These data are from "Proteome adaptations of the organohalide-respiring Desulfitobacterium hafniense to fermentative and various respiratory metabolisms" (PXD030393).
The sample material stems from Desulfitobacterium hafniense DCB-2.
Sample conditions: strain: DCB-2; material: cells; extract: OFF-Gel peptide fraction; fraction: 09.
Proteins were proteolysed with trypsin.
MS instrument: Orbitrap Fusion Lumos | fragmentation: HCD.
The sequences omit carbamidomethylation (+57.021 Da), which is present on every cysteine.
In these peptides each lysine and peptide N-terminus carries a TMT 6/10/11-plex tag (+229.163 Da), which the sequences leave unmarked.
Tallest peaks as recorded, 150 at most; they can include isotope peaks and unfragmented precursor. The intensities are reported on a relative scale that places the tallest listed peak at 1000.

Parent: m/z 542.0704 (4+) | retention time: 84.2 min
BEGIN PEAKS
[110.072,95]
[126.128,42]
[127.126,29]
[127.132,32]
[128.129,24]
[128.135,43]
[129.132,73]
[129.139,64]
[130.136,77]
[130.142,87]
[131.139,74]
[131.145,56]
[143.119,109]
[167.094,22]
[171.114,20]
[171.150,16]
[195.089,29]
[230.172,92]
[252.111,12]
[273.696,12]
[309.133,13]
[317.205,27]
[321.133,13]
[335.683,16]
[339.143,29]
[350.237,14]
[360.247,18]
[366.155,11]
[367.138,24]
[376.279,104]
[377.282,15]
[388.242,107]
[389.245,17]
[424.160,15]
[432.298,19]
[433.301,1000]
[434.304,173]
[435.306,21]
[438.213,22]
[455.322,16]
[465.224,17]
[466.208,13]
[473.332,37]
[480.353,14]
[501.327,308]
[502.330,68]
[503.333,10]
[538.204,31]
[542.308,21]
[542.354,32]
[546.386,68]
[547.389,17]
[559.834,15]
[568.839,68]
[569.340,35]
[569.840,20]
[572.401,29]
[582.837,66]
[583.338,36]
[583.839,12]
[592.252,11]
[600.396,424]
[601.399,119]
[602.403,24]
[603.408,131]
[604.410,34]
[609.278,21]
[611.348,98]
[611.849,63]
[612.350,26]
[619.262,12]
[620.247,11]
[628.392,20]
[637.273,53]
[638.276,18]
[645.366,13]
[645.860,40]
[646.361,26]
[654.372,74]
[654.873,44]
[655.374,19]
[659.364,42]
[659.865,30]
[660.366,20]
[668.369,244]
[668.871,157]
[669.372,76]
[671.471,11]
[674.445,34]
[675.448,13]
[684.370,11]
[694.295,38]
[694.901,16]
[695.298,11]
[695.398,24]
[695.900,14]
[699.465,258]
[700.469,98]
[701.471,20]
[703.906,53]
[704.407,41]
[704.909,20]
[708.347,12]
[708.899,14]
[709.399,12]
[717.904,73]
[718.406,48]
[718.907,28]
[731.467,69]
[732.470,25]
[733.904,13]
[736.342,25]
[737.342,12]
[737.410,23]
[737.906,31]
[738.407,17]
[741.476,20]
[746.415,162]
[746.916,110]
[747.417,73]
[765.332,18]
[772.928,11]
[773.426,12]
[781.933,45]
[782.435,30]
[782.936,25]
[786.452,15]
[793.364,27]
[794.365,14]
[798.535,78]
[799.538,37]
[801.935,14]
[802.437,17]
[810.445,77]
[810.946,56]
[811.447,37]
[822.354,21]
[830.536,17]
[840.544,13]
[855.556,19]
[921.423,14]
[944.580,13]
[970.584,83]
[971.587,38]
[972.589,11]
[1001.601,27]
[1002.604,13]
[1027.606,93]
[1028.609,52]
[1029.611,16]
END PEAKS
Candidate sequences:
* SALVVVGDGHGNVGAGLGK - 99%
PTMs: only the fixed ones; Calculated mass: 2164.2370 Da; Species: Desulfitobacterium hafniense; Measured neutral mass: 2164.252 Da
Fragment assignments: 376.279 (y1+); 433.301 (y2+); 546.386 (y3+); 273.696 (y3++); 603.408 (y4+); 674.445 (y5+); 731.467 (y6+); 830.536 (y7+); 944.580 (y8+); 1001.601 (y9+); 684.370 (y13++); 733.904 (y14++); 317.205 (b1+); 388.242 (b2+); 501.327 (b3+); 600.396 (b4+); 699.465 (b5+); 798.535 (b6+); 855.556 (b7+); 970.584 (b8+); 1027.606 (b9+); 582.837 (b10++); 611.348 (b11++); 668.369 (b12++); 717.904 (b13++); 746.415 (b14++); 781.933 (b15++); 810.445 (b16++); 659.364 (b12-H2O++); 708.899 (b13-H2O++); 737.410 (b14-H2O++); 737.906 (b14-NH3++); 772.928 (b15-H2O++); 773.426 (b15-NH3++); 801.935 (b16-NH3++); 360.247 (a2+); 473.332 (a3+); 572.401 (a4+); 671.471 (a5+); 143.119 (GL-CO internal); 167.094 (GH-CO internal); 171.114 (GL internal); 195.089 (GH internal); 252.111 (GHG internal); 309.133 (HGN internal); 366.155 (GHGN internal); 367.138 (GDGH internal); 110.072 (imm(H)); 230.172 (intact tag); 126.128 (tag reporter); 127.126 (tag reporter); 127.132 (tag reporter); 128.129 (tag reporter); 128.135 (tag reporter); 129.132 (tag reporter); 129.139 (tag reporter); 130.136 (tag reporter); 130.142 (tag reporter); 131.139 (tag reporter); 131.145 (tag reporter); 377.282 (y1+ isotope); 389.245 (b2+ isotope); 434.304 (y2+ isotope); 435.306 (y2+ 2nd isotope); 502.330 (b3+ isotope); 503.333 (b3+ 2nd isotope); 547.389 (y3+ isotope); 583.338 (b10++ isotope); 583.839 (b10++ 2nd isotope); 601.399 (b4+ isotope); 602.403 (b4+ 2nd isotope); 604.410 (y4+ isotope); 611.849 (b11++ isotope); 612.350 (b11++ 2nd isotope); 659.865 (b12-H2O++ isotope); 660.366 (b12-H2O++ 2nd isotope); 668.871 (b12++ isotope); 669.372 (b12++ 2nd isotope); 675.448 (y5+ isotope); 700.469 (b5+ isotope); 701.471 (b5+ 2nd isotope); 709.399 (b13-H2O++ isotope); 718.406 (b13++ isotope); 718.907 (b13++ 2nd isotope); 732.470 (y6+ isotope); 738.407 (b14-NH3++ isotope); 746.916 (b14++ isotope); 747.417 (b14++ 2nd isotope); 782.435 (b15++ isotope); 782.936 (b15++ 2nd isotope); 799.538 (b6+ isotope); 802.437 (b16-NH3++ isotope); 810.946 (b16++ isotope); 811.447 (b16++ 2nd isotope); 971.587 (b8+ isotope); 972.589 (b8+ 2nd isotope); 1002.604 (y9+ isotope); 1028.609 (b9+ isotope); 1029.611 (b9+ 2nd isotope)